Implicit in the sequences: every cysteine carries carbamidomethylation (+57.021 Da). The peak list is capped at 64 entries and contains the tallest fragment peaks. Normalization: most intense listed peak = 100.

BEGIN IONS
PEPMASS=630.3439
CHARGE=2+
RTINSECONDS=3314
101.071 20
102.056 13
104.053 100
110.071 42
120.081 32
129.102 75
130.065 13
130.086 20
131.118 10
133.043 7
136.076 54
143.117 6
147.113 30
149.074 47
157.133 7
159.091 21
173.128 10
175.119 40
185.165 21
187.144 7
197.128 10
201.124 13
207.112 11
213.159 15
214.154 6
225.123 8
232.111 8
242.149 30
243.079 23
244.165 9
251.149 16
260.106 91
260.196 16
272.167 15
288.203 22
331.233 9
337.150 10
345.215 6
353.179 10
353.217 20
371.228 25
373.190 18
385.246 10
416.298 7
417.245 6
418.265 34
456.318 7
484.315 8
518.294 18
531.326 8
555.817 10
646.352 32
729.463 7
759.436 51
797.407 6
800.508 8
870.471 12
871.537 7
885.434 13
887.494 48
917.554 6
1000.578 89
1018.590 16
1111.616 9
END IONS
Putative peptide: MQLQLQTELR
Conf.: 99%
Modified residues: none
Calculated monoisotopic mass: 1258.6704 Da
Error: +2.3 ppm
Explained intensity: 47%
Bond coverage: 8 of 9
From protein: Coiled-coil domain-containing protein 136 (CCDC136, Q96JN2)
Position in protein: 391-400
Observed mass: 1258.673 Da
Order not shown by the fragments: M1-Q2
Ion assignments:
imm(Q): 101.071
imm(E): 102.056
imm(M): 104.053
y1: 175.119
int QL-CO: 214.154
a2: 232.111
int QL: 242.149
b2-NH3: 243.079
b2: 260.106
y2: 288.203
b3: 373.190
y3: 417.245
y4: 518.294
y9-H2O(2+): 555.817
y5: 646.352
y6: 759.436
y7-NH3: 870.471
y7: 887.494
y8: 1000.578
y9-NH3: 1111.616

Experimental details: The sample comes from Homo sapiens. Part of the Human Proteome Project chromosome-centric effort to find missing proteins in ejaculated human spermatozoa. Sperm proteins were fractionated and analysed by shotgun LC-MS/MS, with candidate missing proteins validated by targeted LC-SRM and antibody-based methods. Experimental condition: material: ejaculated spermatozoa. Protease used: trypsin. For these spectra the fragmentation method was HCD.